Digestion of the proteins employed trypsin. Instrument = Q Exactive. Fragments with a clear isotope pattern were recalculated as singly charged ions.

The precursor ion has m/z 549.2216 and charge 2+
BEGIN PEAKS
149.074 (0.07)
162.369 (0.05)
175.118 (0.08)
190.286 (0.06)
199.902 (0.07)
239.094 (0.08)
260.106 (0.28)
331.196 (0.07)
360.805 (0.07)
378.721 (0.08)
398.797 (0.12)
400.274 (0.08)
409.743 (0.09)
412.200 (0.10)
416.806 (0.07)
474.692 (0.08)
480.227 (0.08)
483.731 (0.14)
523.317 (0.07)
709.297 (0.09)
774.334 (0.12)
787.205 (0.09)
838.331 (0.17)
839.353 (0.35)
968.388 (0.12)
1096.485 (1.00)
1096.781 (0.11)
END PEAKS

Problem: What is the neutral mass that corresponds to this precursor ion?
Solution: The calculation (m/z − 1.00728) × 2 returns 1096.429 Da.

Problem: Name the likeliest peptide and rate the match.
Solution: MQENDASM[+15.9949]R (confident)

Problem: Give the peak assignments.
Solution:
- y1, 175.12
- b2, 260.11
- y8-H2O++, 474.69
- y4, 480.23
- y6, 709.30
- y7-CH4SO, 774.33
- y7, 838.33

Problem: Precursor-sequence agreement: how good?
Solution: Theoretical m/z = 549.2211, thus error = +0.8 ppm.

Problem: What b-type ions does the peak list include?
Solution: b2.